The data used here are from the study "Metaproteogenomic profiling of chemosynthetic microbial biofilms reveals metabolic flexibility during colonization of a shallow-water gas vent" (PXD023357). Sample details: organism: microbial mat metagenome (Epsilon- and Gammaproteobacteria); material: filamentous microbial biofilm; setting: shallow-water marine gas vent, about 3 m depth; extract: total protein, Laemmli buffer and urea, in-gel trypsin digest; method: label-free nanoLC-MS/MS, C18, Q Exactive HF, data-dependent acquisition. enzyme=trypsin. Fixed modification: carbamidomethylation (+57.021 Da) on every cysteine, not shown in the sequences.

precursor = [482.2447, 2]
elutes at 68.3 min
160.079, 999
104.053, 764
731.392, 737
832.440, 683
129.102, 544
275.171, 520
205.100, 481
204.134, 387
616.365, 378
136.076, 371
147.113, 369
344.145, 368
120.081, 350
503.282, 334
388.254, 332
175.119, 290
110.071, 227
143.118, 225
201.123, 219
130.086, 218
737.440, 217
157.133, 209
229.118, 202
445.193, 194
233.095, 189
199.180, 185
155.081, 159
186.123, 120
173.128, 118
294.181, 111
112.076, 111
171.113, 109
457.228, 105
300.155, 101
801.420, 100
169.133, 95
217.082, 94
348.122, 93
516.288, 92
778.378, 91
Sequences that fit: {"MTDLDLAGK": "likely, 80%", "MTDIDLAGK": "unlikely, 20%"}
I/L variants: identical fragment masses.
Measured neutral mass: 962.475 Da
Explained peaks (top candidate): 104.053 Imm-M | 129.102 y1-H2O | 130.086 y1-NH3 | 147.113 y1 | 186.123 y2-H2O | 201.123 int DL-CO | 204.134 y2 | 205.100 a2 | 217.082 int TD | 229.118 int DL | 233.095 b2 | 275.171 y3 | 300.155 int DLA | 344.145 int DLD | 348.122 b3 | 388.254 y4 | 445.193 int TDLD | 457.228 int DLDL | 503.282 y5 | 616.365 y6 | 731.392 y7 | 832.440 y8